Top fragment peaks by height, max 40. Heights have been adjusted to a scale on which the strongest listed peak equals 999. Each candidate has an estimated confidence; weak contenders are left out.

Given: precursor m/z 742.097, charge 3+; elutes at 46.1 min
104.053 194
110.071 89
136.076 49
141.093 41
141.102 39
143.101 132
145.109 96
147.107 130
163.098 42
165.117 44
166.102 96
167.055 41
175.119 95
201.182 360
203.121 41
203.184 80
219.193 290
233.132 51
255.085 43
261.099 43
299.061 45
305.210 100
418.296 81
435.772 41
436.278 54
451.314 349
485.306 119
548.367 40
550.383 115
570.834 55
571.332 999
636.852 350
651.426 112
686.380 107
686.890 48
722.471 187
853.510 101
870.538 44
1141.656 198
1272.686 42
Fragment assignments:
451.314	y1+ +K(itraq8)
550.383	y2+ +V
651.426	y3+ +T
722.471	y4+ +A
853.510	y5+ +M
870.538	b6+
435.772	b6++
485.306	b7++ +V
1141.656	b9+ +GD
571.332	b9++
1272.686	b10+ +M
636.852	b10++
686.380	b11++ +V
104.053	imm M
305.210	tag ion
Peptide call: (itraq8)-RLPAAGVGDMVMATVK(itraq8)
Probability correct: 99%
PTMs: an iTRAQ 8-plex tag on the N-terminus and an iTRAQ 8-plex tag on K16; Elemental formula: C83[13C]14H170N26[15N]2O26S2; Calculated mass: 2223.2693 Da; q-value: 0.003; Observed mass: 2223.269 Da; Peptide ends: one end was not made by the enzyme

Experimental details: Proteins were proteolysed with trypsin. The instrument used was Q Exactive.